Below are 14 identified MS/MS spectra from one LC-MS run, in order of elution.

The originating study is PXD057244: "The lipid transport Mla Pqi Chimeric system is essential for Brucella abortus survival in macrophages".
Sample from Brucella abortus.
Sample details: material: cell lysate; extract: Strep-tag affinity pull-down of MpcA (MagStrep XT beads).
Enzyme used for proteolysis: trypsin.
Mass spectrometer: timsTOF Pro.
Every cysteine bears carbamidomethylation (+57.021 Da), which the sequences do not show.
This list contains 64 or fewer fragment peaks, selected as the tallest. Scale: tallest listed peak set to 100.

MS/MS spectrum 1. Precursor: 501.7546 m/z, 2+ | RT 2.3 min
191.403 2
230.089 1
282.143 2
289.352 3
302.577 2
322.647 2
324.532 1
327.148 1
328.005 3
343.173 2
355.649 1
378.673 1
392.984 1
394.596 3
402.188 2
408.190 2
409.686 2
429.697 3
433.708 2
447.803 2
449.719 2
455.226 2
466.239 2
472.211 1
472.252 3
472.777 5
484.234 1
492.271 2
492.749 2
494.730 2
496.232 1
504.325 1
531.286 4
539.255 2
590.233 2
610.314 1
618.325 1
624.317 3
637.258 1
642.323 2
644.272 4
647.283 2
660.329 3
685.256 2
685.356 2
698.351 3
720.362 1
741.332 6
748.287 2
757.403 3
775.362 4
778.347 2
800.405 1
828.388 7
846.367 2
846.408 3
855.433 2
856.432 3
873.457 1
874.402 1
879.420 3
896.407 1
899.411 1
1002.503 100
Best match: ARDEGLADR
ID confidence: fairly confident
Observed mass: 1001.495 Da
Ion assignments: y5 531.286 | y6 660.329 | y7 775.362 | y8 2+ 466.239 | b3 343.173 | b4 472.211 | b6 642.323 | b8 828.388 | b6-H2O 624.317 | prec-H2O 2+ 492.749 | prec 1002.503

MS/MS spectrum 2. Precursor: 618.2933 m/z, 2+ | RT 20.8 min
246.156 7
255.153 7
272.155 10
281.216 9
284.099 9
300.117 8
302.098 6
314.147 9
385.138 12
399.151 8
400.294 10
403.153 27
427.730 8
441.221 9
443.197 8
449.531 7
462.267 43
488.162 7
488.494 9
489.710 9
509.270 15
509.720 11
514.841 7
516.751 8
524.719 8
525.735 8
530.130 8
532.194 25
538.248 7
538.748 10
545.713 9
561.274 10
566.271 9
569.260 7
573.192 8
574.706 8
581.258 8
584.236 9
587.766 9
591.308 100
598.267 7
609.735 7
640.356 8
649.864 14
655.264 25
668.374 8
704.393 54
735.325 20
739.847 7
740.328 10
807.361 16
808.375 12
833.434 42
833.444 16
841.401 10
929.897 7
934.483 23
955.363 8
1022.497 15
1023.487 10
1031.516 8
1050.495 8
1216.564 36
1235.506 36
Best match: DADTEIETVSR
ID confidence: confident
Observed mass: 1234.572 Da
Ion assignments: y4 462.267 | y5 591.308 | y6 704.393 | y7 833.434 | y8 934.483 | b3 302.098 | y9-NH3 2+ 516.751 | b4-H2O 385.138

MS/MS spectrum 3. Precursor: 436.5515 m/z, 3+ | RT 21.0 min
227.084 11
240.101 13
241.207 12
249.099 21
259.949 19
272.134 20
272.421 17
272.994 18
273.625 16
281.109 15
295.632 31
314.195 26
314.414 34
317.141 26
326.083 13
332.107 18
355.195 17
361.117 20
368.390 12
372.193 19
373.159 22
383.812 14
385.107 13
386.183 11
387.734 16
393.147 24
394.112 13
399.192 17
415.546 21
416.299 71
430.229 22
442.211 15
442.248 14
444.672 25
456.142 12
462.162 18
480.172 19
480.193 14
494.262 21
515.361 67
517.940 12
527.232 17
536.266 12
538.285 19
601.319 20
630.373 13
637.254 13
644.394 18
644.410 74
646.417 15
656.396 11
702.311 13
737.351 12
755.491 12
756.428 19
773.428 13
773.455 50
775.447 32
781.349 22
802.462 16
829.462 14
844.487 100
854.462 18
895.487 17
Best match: MTACAEEVLKR
ID confidence: confident
Observed mass: 1306.633 Da
Ion assignments: y3 416.299 | y4 515.361 | y5 644.410 | y6 773.455 | y7 844.487 | y9 2+ 538.285 | y5-NH3 2+ 314.195 | y6-NH3 756.428 | internal-CAE 361.117

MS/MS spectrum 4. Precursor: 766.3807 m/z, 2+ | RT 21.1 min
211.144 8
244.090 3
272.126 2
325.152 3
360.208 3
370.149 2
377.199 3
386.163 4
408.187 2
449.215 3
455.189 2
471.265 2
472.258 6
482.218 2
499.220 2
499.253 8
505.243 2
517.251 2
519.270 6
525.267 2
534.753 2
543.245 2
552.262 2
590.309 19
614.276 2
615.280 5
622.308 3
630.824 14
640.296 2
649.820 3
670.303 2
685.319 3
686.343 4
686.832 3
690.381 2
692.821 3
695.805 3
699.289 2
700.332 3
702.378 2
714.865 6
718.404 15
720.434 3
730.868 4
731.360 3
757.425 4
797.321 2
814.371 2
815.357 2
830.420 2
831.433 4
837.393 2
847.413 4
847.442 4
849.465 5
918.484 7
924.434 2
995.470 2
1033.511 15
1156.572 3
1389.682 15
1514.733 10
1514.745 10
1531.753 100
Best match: AAENIDAEKAAAMAR
ID confidence: confident
Observed mass: 1530.747 Da
Ion assignments: y3 377.199 | y5 519.270 | y6 590.309 | y7 718.404 | y8 847.442 | y9 918.484 | y10 1033.511 | y10 2+ 517.251 | y12 2+ 630.824 | y13 1389.682 | y14 2+ 730.868 | b3 272.126 | b4 386.163 | b5 499.253 | b6 614.276 | b7 685.319 | b8 814.371 | y8-NH3 830.420 | y12-NH3 2+ 622.308 | y13-H2O 2+ 686.343 | y13-NH3 2+ 686.832 | b5-NH3 482.218 | b8-NH3 797.321 | b9-H2O 924.434 | b10-H2O 995.470 | prec 1531.753

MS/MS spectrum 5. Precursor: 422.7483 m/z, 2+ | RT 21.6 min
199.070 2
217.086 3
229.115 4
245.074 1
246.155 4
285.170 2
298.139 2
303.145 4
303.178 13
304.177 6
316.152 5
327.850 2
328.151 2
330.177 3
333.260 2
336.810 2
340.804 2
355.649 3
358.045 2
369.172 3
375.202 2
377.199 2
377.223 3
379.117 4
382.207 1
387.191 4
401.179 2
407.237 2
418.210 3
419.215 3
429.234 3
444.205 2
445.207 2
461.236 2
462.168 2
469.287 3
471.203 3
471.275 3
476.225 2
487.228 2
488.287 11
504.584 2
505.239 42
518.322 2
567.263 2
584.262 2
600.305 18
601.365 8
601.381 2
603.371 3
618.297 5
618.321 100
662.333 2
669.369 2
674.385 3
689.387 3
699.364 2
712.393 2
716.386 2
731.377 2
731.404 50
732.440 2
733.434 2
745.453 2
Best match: ILLSDAGR
ID confidence: confident
Observed mass: 843.482 Da
Ion assignments: y3 303.178 | y4 418.210 | y5 505.239 | y6 618.321 | y7 731.404 | y3-H2O 285.170 | y4-NH3 401.179 | y5-H2O 487.228 | y6-H2O 600.305 | internal-LSD-H2O 298.139 | internal-LSD 316.152 | internal-LSDA 387.191 | internal-LLSD 429.234

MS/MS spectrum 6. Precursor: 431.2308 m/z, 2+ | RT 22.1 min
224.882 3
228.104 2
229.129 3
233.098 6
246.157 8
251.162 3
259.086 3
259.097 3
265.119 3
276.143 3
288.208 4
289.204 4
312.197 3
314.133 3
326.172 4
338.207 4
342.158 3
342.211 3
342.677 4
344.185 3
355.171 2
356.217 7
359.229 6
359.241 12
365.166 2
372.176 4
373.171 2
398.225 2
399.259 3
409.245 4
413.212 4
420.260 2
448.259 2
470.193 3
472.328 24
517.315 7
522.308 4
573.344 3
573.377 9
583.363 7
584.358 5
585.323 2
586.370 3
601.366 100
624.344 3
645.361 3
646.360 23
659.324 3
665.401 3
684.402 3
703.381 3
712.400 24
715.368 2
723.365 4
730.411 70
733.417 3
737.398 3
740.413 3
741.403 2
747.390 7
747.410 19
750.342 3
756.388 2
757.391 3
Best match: MEELIAR
ID confidence: confident
Observed mass: 860.447 Da
Ion assignments: y2 246.157 | y3 359.241 | y4 472.328 | y5 601.366 | y6 730.411 | y2-NH3 229.129 | y3-NH3 342.211 | y5-H2O 583.363 | y6-H2O 712.400 | a2 233.098 | internal-ELI-H2O 338.207 | internal-ELI 356.217 | internal-EEL 372.176

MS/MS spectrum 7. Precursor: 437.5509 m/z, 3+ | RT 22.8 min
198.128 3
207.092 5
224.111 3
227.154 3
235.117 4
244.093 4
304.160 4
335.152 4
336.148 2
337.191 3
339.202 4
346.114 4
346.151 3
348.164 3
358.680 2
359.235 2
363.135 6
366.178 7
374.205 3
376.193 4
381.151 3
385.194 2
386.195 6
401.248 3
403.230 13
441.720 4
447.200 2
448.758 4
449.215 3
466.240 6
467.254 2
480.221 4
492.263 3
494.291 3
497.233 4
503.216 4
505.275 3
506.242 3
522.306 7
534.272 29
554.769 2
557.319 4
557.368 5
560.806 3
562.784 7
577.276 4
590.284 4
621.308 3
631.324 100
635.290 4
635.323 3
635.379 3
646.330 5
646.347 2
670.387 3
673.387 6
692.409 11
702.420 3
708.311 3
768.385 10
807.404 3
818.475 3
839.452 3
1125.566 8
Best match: WLENHPMVER
ID confidence: confident
Observed mass: 1309.631 Da
Ion assignments: y2 304.160 | y3 403.230 | y4 534.272 | y5 631.324 | y6 768.385 | y7 2+ 441.720 | y8 2+ 506.242 | y9 2+ 562.784 | y8-H2O 2+ 497.233 | internal-EN 244.093 | internal-ENH 381.151

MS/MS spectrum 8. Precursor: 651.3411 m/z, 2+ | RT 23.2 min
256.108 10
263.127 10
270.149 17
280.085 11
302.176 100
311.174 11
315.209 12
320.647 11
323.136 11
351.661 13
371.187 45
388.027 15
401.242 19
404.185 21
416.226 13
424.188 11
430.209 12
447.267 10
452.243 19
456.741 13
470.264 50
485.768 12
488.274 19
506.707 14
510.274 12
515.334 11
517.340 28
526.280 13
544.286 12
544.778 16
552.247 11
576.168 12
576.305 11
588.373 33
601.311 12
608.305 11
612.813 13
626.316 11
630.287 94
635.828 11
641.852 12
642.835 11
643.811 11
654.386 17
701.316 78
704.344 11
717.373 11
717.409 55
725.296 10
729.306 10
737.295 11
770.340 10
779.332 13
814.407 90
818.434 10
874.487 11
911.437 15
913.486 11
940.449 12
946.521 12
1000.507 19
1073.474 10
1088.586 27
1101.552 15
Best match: TVTSVIAPEGDGR
ID confidence: confident
Observed mass: 1300.668 Da
Ion assignments: y4 404.185 | y6 630.287 | y7 701.316 | y8 814.407 | y9 913.486 | y10 1000.507 | y11 1101.552 | b3 302.176 | b5 488.274 | b4-H2O 371.187 | b5-H2O 470.264 | b7-H2O 654.386 | prec-NH3 2+ 642.835 | internal-TSVI 401.242

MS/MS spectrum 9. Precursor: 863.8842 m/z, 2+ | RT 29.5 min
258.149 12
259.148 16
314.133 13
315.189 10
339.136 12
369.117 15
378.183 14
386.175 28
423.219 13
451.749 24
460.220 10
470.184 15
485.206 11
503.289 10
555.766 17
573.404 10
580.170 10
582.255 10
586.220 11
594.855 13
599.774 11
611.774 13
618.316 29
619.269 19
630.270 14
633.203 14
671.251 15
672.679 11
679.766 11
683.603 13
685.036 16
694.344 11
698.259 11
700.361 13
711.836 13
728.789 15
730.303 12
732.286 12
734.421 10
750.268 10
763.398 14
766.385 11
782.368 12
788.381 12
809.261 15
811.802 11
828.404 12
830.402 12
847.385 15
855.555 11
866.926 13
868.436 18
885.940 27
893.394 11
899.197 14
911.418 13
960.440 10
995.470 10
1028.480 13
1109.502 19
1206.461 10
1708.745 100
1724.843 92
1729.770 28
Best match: QQETMNETFDLDQK
ID confidence: fairly confident
Observed mass: 1725.754 Da
Ion assignments: y4 503.289 | y5 618.316 | y8 995.470 | y9 1109.502 | b6 732.286 | y2-NH3 258.149 | y10-H2O 2+ 611.774 | b4-NH3 470.184 | b10-H2O 1206.461

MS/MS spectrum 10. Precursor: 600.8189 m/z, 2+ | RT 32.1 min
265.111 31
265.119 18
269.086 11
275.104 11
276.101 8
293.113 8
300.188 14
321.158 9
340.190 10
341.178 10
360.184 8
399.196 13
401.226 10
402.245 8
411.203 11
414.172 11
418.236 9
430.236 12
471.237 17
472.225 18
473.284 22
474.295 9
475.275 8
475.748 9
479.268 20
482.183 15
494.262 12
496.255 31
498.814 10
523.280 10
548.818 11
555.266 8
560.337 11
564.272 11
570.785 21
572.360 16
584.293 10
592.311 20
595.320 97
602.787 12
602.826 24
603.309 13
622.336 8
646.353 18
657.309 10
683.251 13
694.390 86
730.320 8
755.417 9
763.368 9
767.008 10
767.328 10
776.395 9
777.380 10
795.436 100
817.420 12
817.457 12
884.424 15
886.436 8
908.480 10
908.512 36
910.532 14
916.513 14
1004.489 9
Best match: EYITVVSAYR
ID confidence: confident
Observed mass: 1199.623 Da
Ion assignments: y4 496.255 | y5 595.320 | y6 694.390 | y7 795.436 | y8 908.512 | b2 293.113 | y2-NH3 321.158 | b2-H2O 275.104 | a2 265.119

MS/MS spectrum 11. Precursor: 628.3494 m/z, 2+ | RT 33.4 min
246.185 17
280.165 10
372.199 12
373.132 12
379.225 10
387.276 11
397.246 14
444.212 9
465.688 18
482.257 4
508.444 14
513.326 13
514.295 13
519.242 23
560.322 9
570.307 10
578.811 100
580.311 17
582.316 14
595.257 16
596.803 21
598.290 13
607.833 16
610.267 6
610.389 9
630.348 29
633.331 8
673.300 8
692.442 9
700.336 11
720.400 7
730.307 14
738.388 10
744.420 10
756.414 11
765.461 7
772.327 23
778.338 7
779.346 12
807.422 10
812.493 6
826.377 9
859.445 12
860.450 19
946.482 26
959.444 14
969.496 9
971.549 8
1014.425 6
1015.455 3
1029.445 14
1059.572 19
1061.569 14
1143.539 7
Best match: VPISNLIGEEGK
ID confidence: fairly confident
Observed mass: 1254.684 Da
Ion assignments: y5 519.242 | y8 859.445 | y9 946.482 | y10 1059.572 | y11 2+ 578.811 | b4 397.246 | y4-H2O 444.212 | y11-NH3 2+ 570.307

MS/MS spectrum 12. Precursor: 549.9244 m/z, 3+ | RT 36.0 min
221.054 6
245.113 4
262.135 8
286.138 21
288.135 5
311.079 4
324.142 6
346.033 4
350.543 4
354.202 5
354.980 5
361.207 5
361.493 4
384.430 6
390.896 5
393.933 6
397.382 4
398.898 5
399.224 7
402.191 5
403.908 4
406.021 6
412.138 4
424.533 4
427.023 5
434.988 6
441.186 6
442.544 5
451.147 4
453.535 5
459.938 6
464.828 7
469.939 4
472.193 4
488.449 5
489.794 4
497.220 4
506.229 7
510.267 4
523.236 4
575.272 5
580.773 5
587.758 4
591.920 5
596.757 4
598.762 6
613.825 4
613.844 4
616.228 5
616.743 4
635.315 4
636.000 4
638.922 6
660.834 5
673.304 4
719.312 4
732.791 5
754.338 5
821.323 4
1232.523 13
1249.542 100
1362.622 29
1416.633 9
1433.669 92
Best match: DVAIGCNHFSWVDK
ID confidence: fairly confident
Observed mass: 1646.751 Da
Ion assignments: y2 262.135 | y3 361.207 | y9 2+ 596.757 | y10 1249.542 | y11 1362.622 | y12 1433.669 | b3 286.138 | b4 399.224 | y2-NH3 245.113 | y9-H2O 2+ 587.758 | y10-NH3 1232.523 | y11-NH3 2+ 673.304 | y12-NH3 1416.633 | internal-CNH 412.138

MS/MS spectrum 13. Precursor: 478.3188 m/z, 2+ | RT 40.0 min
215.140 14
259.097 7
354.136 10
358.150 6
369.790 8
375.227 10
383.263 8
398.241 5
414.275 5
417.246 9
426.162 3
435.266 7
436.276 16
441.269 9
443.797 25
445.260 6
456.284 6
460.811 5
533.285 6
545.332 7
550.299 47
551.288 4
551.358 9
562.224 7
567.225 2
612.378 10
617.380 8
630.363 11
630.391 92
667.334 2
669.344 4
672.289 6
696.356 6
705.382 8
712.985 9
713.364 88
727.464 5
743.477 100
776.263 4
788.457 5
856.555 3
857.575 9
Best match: VLLGVVSLR
ID confidence: confident
Observed mass: 954.623 Da
Ion assignments: y6 630.391 | y7 743.477 | y8 856.555 | b4 383.263 | y4-H2O 456.284 | y6-H2O 612.378

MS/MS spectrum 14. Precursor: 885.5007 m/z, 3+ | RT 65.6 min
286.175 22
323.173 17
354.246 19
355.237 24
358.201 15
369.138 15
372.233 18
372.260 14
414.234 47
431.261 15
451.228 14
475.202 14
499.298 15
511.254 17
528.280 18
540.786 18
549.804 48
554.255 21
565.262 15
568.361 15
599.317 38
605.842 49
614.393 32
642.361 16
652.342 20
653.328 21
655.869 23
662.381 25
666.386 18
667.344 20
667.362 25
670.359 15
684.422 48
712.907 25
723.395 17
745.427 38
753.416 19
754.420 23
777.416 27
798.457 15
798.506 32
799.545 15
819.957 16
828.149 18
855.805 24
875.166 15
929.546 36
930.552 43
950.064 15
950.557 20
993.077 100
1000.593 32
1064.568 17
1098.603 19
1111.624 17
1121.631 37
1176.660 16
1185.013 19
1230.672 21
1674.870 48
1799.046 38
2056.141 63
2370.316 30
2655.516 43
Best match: TALQNAASVAGLLITTEAMIAELPKK
ID confidence: fairly confident
Observed mass: 2653.480 Da
Ion assignments: y3 372.260 | y5 614.393 | y7 798.506 | y8 929.546 | y9 1000.593 | y11 1230.672 | y17 1799.046 | y19 2+ 993.077 | y20 2056.141 | b3 286.175 | b4 414.234 | b5 528.280 | b6 599.317 | b7 670.359 | y3-NH3 355.237 | y10-H2O 1111.624 | y23-NH3 2+ 1176.660 | b5-NH3 511.254 | b7-H2O 652.342 | b7-NH3 653.328 | a7 642.361 | y8 isotope 930.552